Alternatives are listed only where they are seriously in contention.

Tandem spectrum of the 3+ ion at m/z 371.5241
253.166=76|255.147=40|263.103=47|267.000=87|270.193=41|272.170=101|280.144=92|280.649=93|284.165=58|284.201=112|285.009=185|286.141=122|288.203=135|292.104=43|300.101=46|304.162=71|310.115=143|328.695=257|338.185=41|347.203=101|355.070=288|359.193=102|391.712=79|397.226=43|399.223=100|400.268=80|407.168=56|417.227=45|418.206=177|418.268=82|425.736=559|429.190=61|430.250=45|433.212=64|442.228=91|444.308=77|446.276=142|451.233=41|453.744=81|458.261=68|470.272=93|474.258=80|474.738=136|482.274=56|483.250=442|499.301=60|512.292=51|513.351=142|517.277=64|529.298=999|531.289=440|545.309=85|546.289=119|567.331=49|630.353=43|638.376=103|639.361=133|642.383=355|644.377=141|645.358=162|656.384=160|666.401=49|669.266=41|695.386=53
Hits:
1. FDGHPDLRR (confident)
Modifications: none
Chemical formula: C48H73N17O14
Calculated monoisotopic mass: 1111.5523 Da
Error: -1.6 ppm
Matched intensity: 28%
Source protein: NADH-quinone oxidoreductase subunit C (nuoC, A0A4Y6CT84)
Organism: Myxococcus xanthus
Neutral mass: 1111.550 Da
Order taken from the database: P5-D6, L7-R9
Explained peaks: y3 = 444.31; y5 = 656.38; y5++ = 328.70; y6++ = 397.23; y7++ = 425.74; y8++ = 483.25; b2 = 263.10; b6 = 669.27; y5-H2O = 638.38; y5-NH3 = 639.36; y7-NH3++ = 417.23; y8-NH3++ = 474.74; int. DGH = 310.12; int. DGHP = 407.17; int. PDLR = 482.27
Likely co-fragmented peptide: VLAVDPK [z=2] - y3 = 359.19; y4 = 458.26; y5 = 529.30; y6 = 642.38

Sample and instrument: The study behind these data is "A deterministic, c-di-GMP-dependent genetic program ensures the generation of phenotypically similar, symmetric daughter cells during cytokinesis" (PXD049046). The sample analysed here came from Myxococcus xanthus. Experimental condition: material: cells; treatment: biotin 100 µM and cephalexin 35 µg/ml; time: 4 h; medium: 1% CTT liquid medium; extract: streptavidin enrichment of biotinylated proteins, on-bead tryptic digest. Cleavage enzyme: trypsin. The spectra come from Orbitrap Exploris 480, and fragmentation was by HCD.